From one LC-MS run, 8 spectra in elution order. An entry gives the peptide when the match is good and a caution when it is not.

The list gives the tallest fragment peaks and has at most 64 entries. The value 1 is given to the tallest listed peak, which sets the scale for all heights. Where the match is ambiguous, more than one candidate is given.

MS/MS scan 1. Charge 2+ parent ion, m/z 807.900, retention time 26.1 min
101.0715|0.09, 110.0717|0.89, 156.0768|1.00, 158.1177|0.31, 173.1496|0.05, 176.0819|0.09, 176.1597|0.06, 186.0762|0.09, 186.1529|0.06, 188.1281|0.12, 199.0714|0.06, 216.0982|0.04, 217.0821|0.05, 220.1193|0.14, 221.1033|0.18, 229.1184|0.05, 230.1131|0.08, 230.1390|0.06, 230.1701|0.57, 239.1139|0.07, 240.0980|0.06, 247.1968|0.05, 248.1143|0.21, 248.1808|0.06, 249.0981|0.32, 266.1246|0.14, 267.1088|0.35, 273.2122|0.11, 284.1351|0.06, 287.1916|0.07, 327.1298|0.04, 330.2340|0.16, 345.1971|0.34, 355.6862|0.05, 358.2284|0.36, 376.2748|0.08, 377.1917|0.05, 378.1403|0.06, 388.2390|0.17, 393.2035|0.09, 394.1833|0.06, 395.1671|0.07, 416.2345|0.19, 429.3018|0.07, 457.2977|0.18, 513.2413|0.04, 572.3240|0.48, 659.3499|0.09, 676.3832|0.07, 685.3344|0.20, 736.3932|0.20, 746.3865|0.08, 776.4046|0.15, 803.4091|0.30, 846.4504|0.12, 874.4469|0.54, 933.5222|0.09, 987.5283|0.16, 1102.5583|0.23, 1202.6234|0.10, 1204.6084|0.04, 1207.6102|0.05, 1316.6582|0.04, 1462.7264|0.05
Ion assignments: {"y1": 156.0768, "y2": 284.1351, "y4": 513.2413, "b1": 358.2284, "b2": 457.2977, "b3": 572.3240, "b4": 659.3499, "b5": 746.3865, "b6": 803.4091, "b7": 874.4469, "b8": 987.5283, "b9": 1102.5583, "y2-H2O": 266.1246, "y2-NH3": 267.1088, "y3-H2O": 394.1833, "y3-NH3": 395.1671, "a1": 330.2340, "a2": 429.3018, "a7": 846.4504, "internal-DT-H2O": 199.0714, "internal-SGA": 216.0982, "internal-DT": 217.0821, "internal-ID": 229.1184, "internal-TQ": 230.1131, "imm(Q)": 101.0715, "imm(H)": 110.0717, "cleaved tag": 230.1701}
Suggested sequence: [TMT6plex]-QVDSSGAIDTQQH
Assignment confidence: 99%
Calculated mass: 1613.7848 Da
Stretches of unproven order: T10-Q11

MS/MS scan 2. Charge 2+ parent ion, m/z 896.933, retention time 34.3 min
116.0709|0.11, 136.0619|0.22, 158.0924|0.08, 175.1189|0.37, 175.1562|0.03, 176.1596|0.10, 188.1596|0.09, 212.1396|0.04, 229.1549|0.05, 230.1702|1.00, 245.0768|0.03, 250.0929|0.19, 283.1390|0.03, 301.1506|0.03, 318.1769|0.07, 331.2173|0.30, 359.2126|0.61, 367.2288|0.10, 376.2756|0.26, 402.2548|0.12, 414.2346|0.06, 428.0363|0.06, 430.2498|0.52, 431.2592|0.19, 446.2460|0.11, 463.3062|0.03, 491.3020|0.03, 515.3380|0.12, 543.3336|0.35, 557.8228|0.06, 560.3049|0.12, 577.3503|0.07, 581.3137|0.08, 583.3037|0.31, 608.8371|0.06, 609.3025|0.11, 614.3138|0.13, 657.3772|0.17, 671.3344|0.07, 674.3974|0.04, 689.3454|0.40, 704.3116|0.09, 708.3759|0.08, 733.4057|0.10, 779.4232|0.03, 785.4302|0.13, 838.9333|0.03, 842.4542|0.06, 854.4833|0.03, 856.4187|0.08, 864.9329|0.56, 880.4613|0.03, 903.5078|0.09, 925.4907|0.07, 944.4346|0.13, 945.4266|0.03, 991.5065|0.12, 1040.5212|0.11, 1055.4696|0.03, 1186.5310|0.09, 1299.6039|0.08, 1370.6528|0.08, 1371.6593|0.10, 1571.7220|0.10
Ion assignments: {"y1": 175.1189, "y2": 318.1769, "y3": 431.2592, "y4": 560.3049, "y5": 689.3454, "b1": 359.2126, "b2": 430.2498, "b3": 543.3336, "b4": 657.3772, "b5": 785.4302, "b6": 842.4542, "y1-NH3": 158.0924, "y2-NH3": 301.1506, "y3-NH3": 414.2346, "y5-H2O": 671.3344, "y8-CH4SO": 944.4346, "y10-CH4SO": 1186.5310, "y12-CH4SO": 1370.6528, "b7-CH4SO": 925.4907, "b8-CH4SO": 1040.5212, "a1": 331.2173, "a2": 402.2548, "a3": 515.3380, "prec-CH4SO^2+": 864.9329, "internal-DE": 245.0768, "cleaved tag": 230.1702, "y12-CH4SO iso1": 1371.6593}
Suggested sequence: [TMT6plex]-EAINQGM[Oxidation]DEELE[Methyl]R
Assignment confidence: 90%
Calculated mass: 1791.8512 Da
Stretches of unproven order: M7-D8

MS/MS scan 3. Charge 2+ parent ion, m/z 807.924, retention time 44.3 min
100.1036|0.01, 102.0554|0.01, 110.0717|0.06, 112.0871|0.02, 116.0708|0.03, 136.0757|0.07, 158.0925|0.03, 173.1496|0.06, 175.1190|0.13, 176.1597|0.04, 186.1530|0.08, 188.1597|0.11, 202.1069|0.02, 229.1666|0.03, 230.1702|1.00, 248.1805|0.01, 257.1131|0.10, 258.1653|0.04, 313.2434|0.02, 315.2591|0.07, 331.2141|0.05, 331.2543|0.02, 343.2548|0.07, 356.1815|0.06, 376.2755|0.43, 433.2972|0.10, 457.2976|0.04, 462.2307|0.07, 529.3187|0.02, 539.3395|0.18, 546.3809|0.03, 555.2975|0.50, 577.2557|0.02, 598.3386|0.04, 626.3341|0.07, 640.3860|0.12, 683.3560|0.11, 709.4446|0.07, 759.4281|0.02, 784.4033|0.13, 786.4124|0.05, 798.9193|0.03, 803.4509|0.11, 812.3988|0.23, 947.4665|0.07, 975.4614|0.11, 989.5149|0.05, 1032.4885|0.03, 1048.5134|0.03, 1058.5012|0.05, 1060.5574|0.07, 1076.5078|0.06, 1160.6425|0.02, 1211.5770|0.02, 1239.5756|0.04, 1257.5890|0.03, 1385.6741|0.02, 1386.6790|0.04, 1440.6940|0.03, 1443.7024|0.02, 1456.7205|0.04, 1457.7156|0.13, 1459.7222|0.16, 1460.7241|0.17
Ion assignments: {"y1": 376.2755, "y2": 539.3395, "y3": 640.3860, "y4": 803.4509, "y6": 989.5149, "y7": 1060.5574, "b1": 343.2548, "b3": 555.2975, "b4": 626.3341, "b5": 683.3560, "b6": 812.3988, "b7": 975.4614, "b8": 1076.5078, "b9": 1239.5756, "b8-H2O": 1058.5012, "a1": 315.2591, "a4": 598.3386, "a6": 784.4033, "a7": 947.4665, "a8": 1048.5134, "a9": 1211.5770, "prec-H2O^2+": 798.9193, "imm(E)": 102.0554, "imm(Y)": 136.0757, "cleaved tag": 230.1702}
Suggested sequence: [TMT6plex]-LD[Dehydrated]DAGEYTYK[TMT6plex]
Assignment confidence: 45%
Other possibilities: [TMT6plex]-LDD[Dehydrated]AGEYTYK[TMT6plex] (confidence 45%)

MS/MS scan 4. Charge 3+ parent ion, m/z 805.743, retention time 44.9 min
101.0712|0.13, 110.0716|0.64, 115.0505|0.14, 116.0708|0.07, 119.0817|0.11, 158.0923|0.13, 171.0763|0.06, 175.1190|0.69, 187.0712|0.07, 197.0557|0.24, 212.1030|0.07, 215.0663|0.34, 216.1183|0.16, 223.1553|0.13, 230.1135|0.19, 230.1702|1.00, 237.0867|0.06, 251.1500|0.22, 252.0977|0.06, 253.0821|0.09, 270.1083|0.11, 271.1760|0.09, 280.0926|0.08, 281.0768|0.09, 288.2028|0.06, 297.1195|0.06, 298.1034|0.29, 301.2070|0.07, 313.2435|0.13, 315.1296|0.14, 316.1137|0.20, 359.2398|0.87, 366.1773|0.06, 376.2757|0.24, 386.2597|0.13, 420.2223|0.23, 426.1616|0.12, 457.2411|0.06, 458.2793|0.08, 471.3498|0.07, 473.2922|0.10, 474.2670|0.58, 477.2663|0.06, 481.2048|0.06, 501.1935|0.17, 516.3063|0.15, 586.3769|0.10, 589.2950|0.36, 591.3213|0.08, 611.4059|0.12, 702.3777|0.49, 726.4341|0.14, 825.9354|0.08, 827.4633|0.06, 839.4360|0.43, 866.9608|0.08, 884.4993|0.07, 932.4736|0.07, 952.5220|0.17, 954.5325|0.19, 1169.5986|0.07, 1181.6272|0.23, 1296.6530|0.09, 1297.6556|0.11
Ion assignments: {"y1": 175.1190, "y2": 288.2028, "y3": 359.2398, "y4": 474.2670, "y5": 589.2950, "y6": 702.3777, "y7": 839.4360, "y7^2+": 420.2223, "y8": 952.5220, "y10": 1181.6272, "y10^2+": 591.3213, "y11": 1296.6530, "y1-NH3": 158.0923, "y2-NH3": 271.1760, "y4-NH3": 457.2411, "b8-CH4SO": 1169.5986, "internal-DA": 187.0712, "internal-TQ-H2O": 212.1030, "internal-LH-CO": 223.1553, "internal-TQ": 230.1135, "internal-LH": 251.1500, "internal-HLD": 366.1773, "internal-HLDD": 481.2048, "imm(Q)": 101.0712, "imm(H)": 110.0716, "cleaved tag": 230.1702, "y11 iso1": 1297.6556}
Suggested sequence: [TMT6plex]-NTQGM[Oxidation]LK[Succinyl]DTQLHLDDALR via the M+1 peak
Assignment confidence: 80%
Other possibilities: something unlisted (confidence 20%)

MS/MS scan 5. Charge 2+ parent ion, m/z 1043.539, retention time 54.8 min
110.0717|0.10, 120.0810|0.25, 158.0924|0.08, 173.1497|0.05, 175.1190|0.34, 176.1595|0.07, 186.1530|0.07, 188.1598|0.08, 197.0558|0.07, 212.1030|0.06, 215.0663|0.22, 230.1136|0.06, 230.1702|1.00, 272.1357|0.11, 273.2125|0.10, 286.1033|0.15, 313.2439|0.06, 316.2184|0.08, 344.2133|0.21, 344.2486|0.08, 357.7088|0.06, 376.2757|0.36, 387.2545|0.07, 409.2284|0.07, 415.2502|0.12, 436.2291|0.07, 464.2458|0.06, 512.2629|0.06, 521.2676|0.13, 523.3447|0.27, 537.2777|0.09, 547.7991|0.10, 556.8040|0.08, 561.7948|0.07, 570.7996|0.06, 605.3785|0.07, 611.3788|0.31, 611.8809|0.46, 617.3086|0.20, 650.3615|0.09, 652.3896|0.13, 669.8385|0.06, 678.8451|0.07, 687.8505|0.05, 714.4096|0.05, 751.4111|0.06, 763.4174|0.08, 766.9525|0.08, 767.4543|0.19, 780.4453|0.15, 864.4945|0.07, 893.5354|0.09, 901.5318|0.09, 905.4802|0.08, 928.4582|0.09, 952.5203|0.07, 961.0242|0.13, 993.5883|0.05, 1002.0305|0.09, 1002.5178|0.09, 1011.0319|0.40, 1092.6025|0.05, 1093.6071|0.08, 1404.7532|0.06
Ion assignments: {"y1": 175.1190, "y3": 436.2291, "y4": 537.2777, "y5": 650.3615, "y6": 751.4111, "y7": 864.4945, "y8": 1092.6025, "b1": 344.2133, "b2": 415.2502, "b4": 617.3086, "y1-NH3": 158.0924, "y2-NH3": 272.1357, "b7-CH4SO": 928.4582, "a1": 316.2184, "a2": 387.2545, "imm(F)": 120.0810, "cleaved tag": 230.1702, "y8 iso1": 1093.6071}
Suggested sequence: [TMT6plex]-NASDM[Oxidation]IDK[Succinyl]LTLTFNR via the M+2 peak
Assignment confidence: 90%
Calculated mass: 2083.0459 Da
Stretches of unproven order: S3-D4, M5-D7, F13-N14

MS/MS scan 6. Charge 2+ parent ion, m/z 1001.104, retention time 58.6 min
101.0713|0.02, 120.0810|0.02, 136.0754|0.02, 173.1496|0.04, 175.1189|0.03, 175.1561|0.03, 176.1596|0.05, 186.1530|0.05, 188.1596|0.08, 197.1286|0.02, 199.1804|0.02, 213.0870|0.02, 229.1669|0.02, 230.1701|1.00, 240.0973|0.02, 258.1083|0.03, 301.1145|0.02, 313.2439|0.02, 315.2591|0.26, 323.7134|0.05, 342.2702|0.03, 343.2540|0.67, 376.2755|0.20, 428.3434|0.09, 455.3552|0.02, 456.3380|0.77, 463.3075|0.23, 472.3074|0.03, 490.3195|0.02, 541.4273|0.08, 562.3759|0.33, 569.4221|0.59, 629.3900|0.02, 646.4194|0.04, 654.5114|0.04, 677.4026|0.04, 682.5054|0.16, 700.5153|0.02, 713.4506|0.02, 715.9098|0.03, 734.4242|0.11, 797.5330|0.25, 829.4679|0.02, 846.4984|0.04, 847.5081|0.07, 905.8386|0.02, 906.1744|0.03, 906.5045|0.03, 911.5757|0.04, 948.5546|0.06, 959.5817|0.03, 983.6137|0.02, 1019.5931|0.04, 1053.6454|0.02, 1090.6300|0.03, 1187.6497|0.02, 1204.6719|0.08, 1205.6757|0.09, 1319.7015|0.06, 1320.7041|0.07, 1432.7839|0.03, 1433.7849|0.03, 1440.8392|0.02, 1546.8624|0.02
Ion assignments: {"y1": 376.2755, "y2": 463.3075, "y3": 562.3759, "y4": 677.4026, "y5": 734.4242, "y6": 847.5081, "y7": 948.5546, "y8": 1019.5931, "y9": 1090.6300, "y10": 1204.6719, "y11": 1319.7015, "y12": 1432.7839, "b1": 343.2540, "b2": 456.3380, "b3": 569.4221, "b4": 682.5054, "b5": 797.5330, "b6": 911.5757, "b8": 1053.6454, "y10-NH3": 1187.6497, "a1": 315.2591, "a2": 428.3434, "a3": 541.4273, "a4": 654.5114, "internal-N[Deamidated]NA": 301.1145, "cleaved tag": 230.1701, "y10 iso1": 1205.6757, "y11 iso1": 1320.7041, "y12 iso1": 1433.7849}
Suggested sequence: [TMT6plex]-LLLIN[Deamidated]NAATLGDVSK[TMT6plex]
Assignment confidence: 99%
Calculated mass: 2000.1923 Da
Stretches of unproven order: none

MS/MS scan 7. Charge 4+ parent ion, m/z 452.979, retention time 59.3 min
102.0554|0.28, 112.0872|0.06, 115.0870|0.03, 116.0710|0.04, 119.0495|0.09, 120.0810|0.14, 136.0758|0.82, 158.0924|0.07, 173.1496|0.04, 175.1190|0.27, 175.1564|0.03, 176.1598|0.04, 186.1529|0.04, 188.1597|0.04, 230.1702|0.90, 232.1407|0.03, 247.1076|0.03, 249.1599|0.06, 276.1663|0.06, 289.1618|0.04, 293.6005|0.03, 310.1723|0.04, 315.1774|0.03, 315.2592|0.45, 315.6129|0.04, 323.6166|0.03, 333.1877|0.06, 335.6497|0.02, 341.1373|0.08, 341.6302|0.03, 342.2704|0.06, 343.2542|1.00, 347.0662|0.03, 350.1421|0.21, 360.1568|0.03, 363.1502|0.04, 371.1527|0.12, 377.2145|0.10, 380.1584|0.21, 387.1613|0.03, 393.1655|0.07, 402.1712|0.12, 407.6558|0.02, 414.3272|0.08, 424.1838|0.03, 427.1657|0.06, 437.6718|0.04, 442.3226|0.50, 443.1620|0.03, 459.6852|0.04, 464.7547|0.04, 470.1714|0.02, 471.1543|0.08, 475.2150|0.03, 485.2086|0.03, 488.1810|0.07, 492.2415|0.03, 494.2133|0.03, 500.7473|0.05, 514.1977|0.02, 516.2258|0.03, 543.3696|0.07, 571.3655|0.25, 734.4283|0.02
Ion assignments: {"y1": 175.1190, "y2": 276.1663, "y3": 377.2145, "y7^2+": 424.1838, "b1": 343.2542, "b2": 442.3226, "b3": 571.3655, "b4": 734.4283, "y1-NH3": 158.0924, "a1": 315.2592, "a2": 414.3272, "a3": 543.3696, "internal-IGFD[Cation:Ca]": 471.1543, "imm(E)": 102.0554, "imm(R-NH3)": 112.0872, "imm(F)": 120.0810, "imm(Y)": 136.0758, "cleaved tag": 230.1702}
Suggested sequence: [TMT6plex]-IVEYLDIGFDTTR plus a calcium ion in place of two protons (+37.947 Da), site not determined
Assignment confidence: 90%

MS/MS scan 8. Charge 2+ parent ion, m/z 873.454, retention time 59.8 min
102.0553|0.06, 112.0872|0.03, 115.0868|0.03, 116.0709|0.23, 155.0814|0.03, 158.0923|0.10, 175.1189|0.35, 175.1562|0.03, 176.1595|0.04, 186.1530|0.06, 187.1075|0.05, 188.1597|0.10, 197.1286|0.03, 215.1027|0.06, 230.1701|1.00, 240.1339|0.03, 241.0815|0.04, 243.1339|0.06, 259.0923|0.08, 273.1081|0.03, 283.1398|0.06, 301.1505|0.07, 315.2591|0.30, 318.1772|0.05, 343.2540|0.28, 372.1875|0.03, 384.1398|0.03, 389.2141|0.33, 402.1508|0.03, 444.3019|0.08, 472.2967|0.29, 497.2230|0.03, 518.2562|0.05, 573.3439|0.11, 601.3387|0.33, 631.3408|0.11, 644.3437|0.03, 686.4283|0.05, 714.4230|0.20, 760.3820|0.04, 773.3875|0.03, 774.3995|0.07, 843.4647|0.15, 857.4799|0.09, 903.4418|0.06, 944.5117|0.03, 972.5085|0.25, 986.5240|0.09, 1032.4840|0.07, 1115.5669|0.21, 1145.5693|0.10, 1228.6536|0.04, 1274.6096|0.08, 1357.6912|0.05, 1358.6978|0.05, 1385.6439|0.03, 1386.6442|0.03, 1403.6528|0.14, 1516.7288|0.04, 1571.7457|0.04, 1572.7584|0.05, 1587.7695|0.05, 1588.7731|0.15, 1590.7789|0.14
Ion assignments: {"y1": 175.1189, "y2": 318.1772, "y3": 389.2141, "y4": 518.2562, "y5": 631.3408, "y6": 774.3995, "y7": 903.4418, "y8": 1032.4840, "y9": 1145.5693, "y10": 1274.6096, "y11": 1403.6528, "b1": 343.2540, "b2": 472.2967, "b3": 601.3387, "b4": 714.4230, "b5": 843.4647, "b6": 972.5085, "b7": 1115.5669, "b8": 1228.6536, "b9": 1357.6912, "y1-NH3": 158.0923, "y2-NH3": 301.1505, "y3-NH3": 372.1875, "y11-H2O": 1385.6439, "a1": 315.2591, "a2": 444.3019, "a3": 573.3439, "a4": 686.4283, "a6": 944.5117, "internal-AE[Methyl]-CO": 187.1075, "internal-AE[Methyl]": 215.1027, "internal-EE-H2O": 241.0815, "internal-EL": 243.1339, "internal-EE": 259.0923, "internal-EE[Methyl]": 273.1081, "internal-EEE[Methyl]-H2O": 384.1398, "internal-EEE[Methyl]": 402.1508, "imm(E)": 102.0553, "imm(R-NH3)": 112.0872, "cleaved tag": 230.1701, "b9 iso1": 1358.6978, "y11-H2O iso1": 1386.6442}
Suggested sequence: [TMT6plex]-IEELEEE[Methyl]IEAE[Methyl]R
Assignment confidence: 35%
Other possibilities: [TMT6plex]-IEELEEE[Methyl]LEAE[Methyl]R (confidence 35%); [TMT6plex]-IEELEE[Methyl]EIEAE[Methyl]R (confidence 20%)

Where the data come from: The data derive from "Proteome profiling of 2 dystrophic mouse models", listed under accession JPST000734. Source organism: Mus musculus. Experimental condition: strain: C57BL/6 background; material: tibialis anterior muscle; health: mixed: healthy and Duchenne muscular dystrophy models; time: 16 weeks of age; multiplexed genotypes: wild type, mdx, mdx52 (3 mice each); fraction: IEF fraction 15. Protease: trypsin. These are HCD spectra acquired on Q Exactive.